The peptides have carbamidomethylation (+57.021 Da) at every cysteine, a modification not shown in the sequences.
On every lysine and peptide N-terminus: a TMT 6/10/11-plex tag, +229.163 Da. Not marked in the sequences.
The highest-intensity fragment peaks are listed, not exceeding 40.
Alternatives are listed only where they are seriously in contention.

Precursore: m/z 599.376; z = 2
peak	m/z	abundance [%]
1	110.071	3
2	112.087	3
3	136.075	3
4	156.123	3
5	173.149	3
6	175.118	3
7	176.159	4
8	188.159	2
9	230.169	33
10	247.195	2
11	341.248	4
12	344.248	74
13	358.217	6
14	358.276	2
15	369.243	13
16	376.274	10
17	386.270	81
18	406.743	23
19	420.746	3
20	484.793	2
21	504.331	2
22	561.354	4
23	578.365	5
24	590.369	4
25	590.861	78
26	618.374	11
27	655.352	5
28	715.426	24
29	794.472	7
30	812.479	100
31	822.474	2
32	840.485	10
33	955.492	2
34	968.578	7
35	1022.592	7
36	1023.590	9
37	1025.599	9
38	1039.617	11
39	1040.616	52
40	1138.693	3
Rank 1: RPPGGGAK
Match probability: 99%
Monoisotopic mass: 1196.7395 Da
Explained intensity: 61%
Source protein: Death-associated protein 1 (NEMVEDRAFT_v1g82268, A7RHN6)
Location: 33-40
Organism: Nematostella vectensis
Measured neutral mass: 1196.737 Da
Fragment ions:
376.274 y1 +K
504.331 y3 +GA
561.354 y4 +G
618.374 y5 +G
715.426 y6 +P
358.217 y6++
812.479 y7 +P
406.743 y7++
386.270 b1 +R
822.474 b7
358.276 a1
590.369 precursor-H2O++
590.861 precursor-NH3++
112.087 immonium R-NH3
230.169 whole tag

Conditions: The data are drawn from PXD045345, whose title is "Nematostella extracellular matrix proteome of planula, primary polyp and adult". The sample derives from Nematostella vectensis. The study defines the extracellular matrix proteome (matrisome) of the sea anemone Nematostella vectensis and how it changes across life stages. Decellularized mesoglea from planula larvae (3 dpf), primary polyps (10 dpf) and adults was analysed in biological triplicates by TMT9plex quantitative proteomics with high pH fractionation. Experimental condition: material: decellularized mesoglea (extracellular matrix). Digested with trypsin. Instrument: Q Exactive.